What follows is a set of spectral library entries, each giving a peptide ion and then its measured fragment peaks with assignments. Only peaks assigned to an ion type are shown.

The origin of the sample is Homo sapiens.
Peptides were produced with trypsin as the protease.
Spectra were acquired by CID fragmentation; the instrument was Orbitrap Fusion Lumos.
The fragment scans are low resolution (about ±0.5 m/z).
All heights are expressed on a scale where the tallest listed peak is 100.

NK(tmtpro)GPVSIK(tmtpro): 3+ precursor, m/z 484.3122
400.76 46 b5++
424.35 41 y5++
451.30 100 y1+
452.73 38 y6++
478.42 39 prec-H2O+++
500.84 34 b7++
547.36 34 b2+
548.32 6 b2+ isotope
564.42 46 y2+
565.41 7 y2+ isotope
587.38 7 b3-NH3+
604.39 30 b3+
651.41 69 y3+
Confidence: 0.99

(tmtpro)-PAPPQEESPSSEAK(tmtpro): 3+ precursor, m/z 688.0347
451.30 82 y1+
452.28 6 y1+ isotope
461.78 54 y6++
473.32 71 b2+
474.26 12 b2+ isotope
505.34 17 y7++ or y2-NH3+
522.34 100 y2+
523.19 6 y2+ isotope
527.44 16 b7++
570.32 15 b3+
570.86 28 b8++
610.33 11 b9-H2O++
651.42 18 y3+
662.97 19 b10++
738.42 9 y4+
761.84 48 b12-H2O++
770.87 18 b12++
795.38 17 b5+ or y12++
806.44 49 b13++
825.37 8 y5+
904.50 8 y6-H2O+
922.56 34 y6+
923.56 7 y6+ isotope
924.51 18 b6+
1053.58 28 b7+
1054.63 8 b7+ isotope
1140.58 63 b8+
1141.57 25 b8+ isotope
1219.66 17 b9-H2O+
1220.64 15 b9-H2O+ isotope
Confidence: 0.99